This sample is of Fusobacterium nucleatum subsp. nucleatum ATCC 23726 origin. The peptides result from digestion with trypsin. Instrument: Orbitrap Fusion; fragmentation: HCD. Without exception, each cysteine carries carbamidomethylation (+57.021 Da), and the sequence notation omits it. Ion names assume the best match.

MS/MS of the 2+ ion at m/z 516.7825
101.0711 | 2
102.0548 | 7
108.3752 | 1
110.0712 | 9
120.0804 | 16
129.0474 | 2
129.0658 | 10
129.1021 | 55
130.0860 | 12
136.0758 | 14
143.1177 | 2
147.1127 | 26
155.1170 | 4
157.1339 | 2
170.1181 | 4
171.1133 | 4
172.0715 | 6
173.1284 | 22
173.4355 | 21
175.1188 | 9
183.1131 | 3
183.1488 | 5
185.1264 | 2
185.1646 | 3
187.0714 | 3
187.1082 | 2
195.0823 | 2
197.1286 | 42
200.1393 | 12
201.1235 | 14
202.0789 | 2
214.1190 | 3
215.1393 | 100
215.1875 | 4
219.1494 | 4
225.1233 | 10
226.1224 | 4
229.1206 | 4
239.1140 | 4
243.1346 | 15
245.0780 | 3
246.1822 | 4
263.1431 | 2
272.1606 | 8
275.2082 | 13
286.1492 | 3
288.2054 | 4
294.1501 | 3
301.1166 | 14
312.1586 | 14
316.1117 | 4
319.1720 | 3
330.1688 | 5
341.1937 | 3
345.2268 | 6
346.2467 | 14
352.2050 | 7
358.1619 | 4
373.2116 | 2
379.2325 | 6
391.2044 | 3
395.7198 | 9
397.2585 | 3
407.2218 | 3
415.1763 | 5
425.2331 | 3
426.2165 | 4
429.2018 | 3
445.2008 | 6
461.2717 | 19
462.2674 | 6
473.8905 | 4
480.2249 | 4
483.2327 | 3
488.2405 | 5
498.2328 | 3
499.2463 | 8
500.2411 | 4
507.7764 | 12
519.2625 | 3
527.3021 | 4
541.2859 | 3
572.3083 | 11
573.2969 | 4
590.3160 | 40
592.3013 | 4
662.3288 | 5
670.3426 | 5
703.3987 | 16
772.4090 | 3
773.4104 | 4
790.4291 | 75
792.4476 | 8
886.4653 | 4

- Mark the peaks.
  147.1127 y1 | 275.2082 y2 | 346.2467 y3 | 461.2717 y4 | 590.3160 y5 | 703.3987 y6 | 352.2050 y6++ | 790.4291 y7 | 395.7198 y7++ | 243.1346 b2 | 330.1688 b3 | 886.4653 b8 | 129.1021 y1-H2O | 130.0860 y1-NH3 | 572.3083 y5-H2O | 573.2969 y5-NH3 | 772.4090 y7-H2O | 773.4104 y7-NH3 | 225.1233 b2-H2O | 312.1586 b3-H2O | 425.2331 b4-H2O | 102.0548 a1 | 215.1393 a2 | 507.7764 prec-H2O++ | 173.1284 int(IS-CO) | 183.1131 int(IS-H2O) | 187.0714 int(DA) | 200.1393 int(AK) | 201.1235 int(IS) | 245.0780 int(ED) | 358.1619 int(LED) | 429.2018 int(LEDA)

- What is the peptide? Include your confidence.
  EISLEDAKK
Confidence: secure
Other candidates: none

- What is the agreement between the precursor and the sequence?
  The m/z calculates to 516.7822, so the error is +0.5 ppm.

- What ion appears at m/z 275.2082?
  That's y2 at m/z 275.2082, in other words the last 2 residues (KK), charge 1+.

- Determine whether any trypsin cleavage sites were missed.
  1 in total, after K8.

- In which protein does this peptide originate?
  Transcription termination/antitermination protein NusA (nusA, D5RDJ3), residues 80 to 88.